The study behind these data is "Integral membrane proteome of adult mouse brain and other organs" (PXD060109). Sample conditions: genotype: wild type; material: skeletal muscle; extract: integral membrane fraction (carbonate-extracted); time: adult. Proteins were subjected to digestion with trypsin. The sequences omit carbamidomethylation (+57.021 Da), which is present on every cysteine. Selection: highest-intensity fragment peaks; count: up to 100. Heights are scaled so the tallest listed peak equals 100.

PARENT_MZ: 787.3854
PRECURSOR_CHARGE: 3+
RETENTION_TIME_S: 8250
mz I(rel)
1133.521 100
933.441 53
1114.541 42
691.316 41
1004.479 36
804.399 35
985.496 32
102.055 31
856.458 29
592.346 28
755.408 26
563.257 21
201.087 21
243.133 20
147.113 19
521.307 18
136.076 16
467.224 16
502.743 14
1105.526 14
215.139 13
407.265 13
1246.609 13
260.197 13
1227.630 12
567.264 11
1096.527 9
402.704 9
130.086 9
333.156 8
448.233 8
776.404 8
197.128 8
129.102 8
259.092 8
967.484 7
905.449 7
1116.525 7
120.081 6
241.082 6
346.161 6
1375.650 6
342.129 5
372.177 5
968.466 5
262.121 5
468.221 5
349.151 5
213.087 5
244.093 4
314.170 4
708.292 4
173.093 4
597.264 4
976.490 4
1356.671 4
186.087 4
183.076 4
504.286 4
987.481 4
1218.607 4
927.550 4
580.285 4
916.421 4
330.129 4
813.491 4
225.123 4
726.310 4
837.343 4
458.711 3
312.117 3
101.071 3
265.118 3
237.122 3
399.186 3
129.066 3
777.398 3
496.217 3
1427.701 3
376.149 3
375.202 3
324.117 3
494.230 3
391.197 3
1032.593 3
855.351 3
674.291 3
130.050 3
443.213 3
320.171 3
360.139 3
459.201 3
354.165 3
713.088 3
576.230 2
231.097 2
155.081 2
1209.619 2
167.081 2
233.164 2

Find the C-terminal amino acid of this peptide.
It is lysine (K).

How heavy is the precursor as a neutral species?
Mass (neutral) 2359.134 Da, computed as (m/z − 1.00728) × 3.

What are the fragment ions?
- immonium Q, 101.071
- immonium E, 102.055
- immonium F, 120.081
- y1-18, 129.102
- y1-17, 130.086
- immonium Y, 136.076
- y1, 147.113
- int EA-28, 173.093
- int EA-18, 183.076
- int AN, 186.087
- int EA, 201.087
- int ET-18, 213.087
- int LE-28, 215.139
- int LE-18, 225.123
- int ET, 231.097
- int TY-28, 237.122
- int EE-18, 241.082
- int LE, 243.133
- int QD, 244.093
- int EE, 259.092
- y2, 260.197
- int NF, 262.121
- int TY, 265.118
- int EAE-18, 312.117
- int LEA, 314.170
- b2, 320.171
- int EAE, 330.129
- int ANF, 333.156
- int EET-18, 342.129
- b5(2+), 346.161
- int YAN, 349.151
- int EIE-18, 354.165
- int EET, 360.139
- int EIE, 372.177
- int NFI, 375.202
- b6(2+), 402.704
- y3, 407.265
- int LEAE, 443.213
- b3, 448.233
- b7-17(2+), 458.711
- b7(2+), 467.224
- b8-17(2+), 494.230
- int YANF, 496.217
- b8(2+), 502.743
- y4-17, 504.286
- y4, 521.307
- b4, 563.257
- b9(2+), 567.264
- y5, 592.346
- b5-17, 674.291
- b5, 691.316
- y6, 755.408
- a6, 776.404
- b6, 804.399
- y7, 856.458
- a7, 905.449
- b7-17, 916.421
- b7, 933.441
- y8-18, 967.484
- y8-17, 968.466
- a8, 976.490
- y8, 985.496
- b8, 1004.479
- y9-18, 1096.527
- a9, 1105.526
- y9, 1114.541
- b9, 1133.521
- y10-18, 1209.619
- a10, 1218.607
- y10, 1227.630
- b10, 1246.609
- y11, 1356.671
- b11, 1375.650
- y12, 1427.701

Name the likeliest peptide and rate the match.
1. RYQDQLEAEIEETYANFIK	very high, 99%

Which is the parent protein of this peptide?
Atlastin-2 (Atl2, Q6PA06), residues 443 to 461.